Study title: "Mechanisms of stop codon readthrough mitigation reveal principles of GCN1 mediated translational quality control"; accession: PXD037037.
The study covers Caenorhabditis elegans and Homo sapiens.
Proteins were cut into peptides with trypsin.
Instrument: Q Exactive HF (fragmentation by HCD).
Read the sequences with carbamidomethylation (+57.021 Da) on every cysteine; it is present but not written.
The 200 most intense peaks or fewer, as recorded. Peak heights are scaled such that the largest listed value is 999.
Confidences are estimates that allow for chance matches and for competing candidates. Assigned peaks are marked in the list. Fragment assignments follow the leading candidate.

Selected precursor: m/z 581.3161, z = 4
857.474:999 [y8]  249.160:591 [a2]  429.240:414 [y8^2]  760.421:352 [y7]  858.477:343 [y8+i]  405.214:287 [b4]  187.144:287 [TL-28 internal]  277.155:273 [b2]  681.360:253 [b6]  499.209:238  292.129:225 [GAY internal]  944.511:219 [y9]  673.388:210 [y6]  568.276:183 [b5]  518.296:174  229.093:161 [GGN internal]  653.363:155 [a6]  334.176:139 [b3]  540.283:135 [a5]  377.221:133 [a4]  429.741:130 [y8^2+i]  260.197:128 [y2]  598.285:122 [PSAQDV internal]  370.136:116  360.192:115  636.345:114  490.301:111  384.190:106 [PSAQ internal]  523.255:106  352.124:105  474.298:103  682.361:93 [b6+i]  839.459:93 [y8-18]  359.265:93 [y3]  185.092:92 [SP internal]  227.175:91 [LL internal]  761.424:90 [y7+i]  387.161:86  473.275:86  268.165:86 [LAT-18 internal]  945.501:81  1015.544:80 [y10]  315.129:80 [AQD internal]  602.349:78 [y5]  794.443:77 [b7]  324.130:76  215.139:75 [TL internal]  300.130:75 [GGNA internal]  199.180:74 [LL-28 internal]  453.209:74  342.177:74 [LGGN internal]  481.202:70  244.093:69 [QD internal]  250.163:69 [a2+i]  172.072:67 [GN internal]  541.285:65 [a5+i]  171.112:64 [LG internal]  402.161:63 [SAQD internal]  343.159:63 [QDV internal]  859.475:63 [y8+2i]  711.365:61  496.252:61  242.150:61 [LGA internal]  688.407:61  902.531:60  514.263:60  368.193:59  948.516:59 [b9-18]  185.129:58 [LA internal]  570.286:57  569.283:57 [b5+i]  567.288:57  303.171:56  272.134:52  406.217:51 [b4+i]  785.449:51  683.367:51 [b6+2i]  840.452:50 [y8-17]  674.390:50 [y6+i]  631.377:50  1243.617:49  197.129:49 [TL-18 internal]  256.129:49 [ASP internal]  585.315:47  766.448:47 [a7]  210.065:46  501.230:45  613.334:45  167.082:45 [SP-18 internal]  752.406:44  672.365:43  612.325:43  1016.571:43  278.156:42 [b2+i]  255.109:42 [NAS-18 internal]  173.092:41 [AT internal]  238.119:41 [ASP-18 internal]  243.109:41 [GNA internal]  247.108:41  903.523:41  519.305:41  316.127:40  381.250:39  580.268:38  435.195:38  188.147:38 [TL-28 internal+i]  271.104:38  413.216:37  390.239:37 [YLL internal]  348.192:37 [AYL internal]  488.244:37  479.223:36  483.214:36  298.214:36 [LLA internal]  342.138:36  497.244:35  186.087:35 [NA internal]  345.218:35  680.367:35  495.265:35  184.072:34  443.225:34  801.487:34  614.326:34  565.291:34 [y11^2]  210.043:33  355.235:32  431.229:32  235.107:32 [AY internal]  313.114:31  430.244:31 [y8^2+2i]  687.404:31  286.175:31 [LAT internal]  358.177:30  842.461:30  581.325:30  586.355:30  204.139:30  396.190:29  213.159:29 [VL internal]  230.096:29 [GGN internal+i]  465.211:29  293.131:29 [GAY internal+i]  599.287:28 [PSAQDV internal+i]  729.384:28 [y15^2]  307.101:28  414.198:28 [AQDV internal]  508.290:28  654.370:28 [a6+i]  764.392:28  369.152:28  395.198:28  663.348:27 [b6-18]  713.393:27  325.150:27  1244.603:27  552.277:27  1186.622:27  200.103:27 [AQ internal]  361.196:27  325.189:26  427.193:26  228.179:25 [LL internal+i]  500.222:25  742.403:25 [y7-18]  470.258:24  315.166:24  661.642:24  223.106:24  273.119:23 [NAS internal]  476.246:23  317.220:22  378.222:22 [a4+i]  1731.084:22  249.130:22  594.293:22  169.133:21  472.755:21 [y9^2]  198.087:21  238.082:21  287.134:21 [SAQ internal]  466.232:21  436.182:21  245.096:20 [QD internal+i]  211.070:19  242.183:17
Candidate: YLGAYLLATLGGNASPSAQDVLK, probability 99%
PTMs: none | Formula: C105H168N26O33 | Intensity explained: 67% | Bonds covered: 16 of 22 | Measured neutral mass: 2321.235 Da